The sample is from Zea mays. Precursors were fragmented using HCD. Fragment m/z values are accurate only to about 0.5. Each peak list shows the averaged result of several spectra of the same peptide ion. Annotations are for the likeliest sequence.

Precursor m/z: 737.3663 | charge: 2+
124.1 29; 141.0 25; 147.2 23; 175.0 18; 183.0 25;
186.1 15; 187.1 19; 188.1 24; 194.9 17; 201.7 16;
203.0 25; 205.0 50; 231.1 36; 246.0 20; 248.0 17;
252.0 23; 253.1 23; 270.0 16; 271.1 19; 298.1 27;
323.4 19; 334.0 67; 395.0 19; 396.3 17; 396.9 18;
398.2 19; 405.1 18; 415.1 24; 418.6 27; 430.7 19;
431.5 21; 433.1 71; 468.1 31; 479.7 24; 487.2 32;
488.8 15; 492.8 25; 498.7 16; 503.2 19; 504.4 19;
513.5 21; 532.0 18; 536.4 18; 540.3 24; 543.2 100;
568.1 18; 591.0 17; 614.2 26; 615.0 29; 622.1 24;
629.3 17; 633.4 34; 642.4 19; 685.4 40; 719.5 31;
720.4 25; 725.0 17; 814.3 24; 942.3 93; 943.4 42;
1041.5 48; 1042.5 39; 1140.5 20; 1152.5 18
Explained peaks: 543.2 [y5], 942.3 [y10], 433.1 [b4], 334.0 [b3], 205.0 [b2], 1041.5 [y11], 943.4 [y10 isotope], 685.4 [y7], 1042.5 [y11 isotope], 614.2 [y6], 415.1 [b4-H2O], 814.3 [y8], 147.2 [y1], 1140.5 [y12], 246.0 [y2], 405.1 [a4], 532.0 [b5]
Candidate peptides:
#1 GM(ox)EVVGAEAAPAEVK - 0.99
Modified residues: oxidation on M2 | Monoisotopic mass: 1472.7181 Da | Share of listed intensity explained: 41% | Residues the ladder does not order: G1-M2, G6-A7, P11-E13